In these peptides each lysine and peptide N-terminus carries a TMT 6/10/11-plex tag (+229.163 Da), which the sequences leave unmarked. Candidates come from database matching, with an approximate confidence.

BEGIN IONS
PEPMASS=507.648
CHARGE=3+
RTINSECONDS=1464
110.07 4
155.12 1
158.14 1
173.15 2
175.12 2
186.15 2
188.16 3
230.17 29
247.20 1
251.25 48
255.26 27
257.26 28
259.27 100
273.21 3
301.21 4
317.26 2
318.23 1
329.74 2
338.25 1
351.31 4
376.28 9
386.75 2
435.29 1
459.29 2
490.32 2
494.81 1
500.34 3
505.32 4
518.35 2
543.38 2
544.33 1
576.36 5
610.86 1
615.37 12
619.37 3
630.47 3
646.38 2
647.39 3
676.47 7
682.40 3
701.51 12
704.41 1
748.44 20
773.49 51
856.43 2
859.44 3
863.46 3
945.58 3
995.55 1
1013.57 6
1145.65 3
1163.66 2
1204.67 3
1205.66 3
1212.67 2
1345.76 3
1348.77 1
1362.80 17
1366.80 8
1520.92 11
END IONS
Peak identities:
- y1 +K, 376.28
- y2 +E, 505.32
- y3 +A, 576.36
- y4 +A, 647.39
- y5 +T, 748.44
- y6 +D, 863.46
- y7²⁺ +K, 610.86
- b1 +A, 301.21
- b2²⁺ +K, 329.74
- b3 +D, 773.49
- b5 +TA, 945.58
- b7 +AE, 1145.65
- a1, 273.21
- a2, 630.47
- p, 1520.92
- tag ion, 230.17
Proposed peptides:
- AKDTAAEK - confident
Theoretical neutral mass: 1519.9178 Da
Share of listed intensity explained: 32%
Source protein: Seed biotin-containing protein SBP65 (KIW84_057599, A0A9D4X1H4)
Taxon: Pisum sativum
Neutral mass: 1519.922 Da
Residues the ladder does not order: none

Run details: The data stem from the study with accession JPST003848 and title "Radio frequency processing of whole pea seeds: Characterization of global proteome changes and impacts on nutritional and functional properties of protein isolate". The sample was obtained from Lathyrus oleraceus subsp. oleraceus. Recorded for this sample: material: seed protein isolate. The peptides come from proteins digested with trypsin. Acquisition instrument: Q Exactive.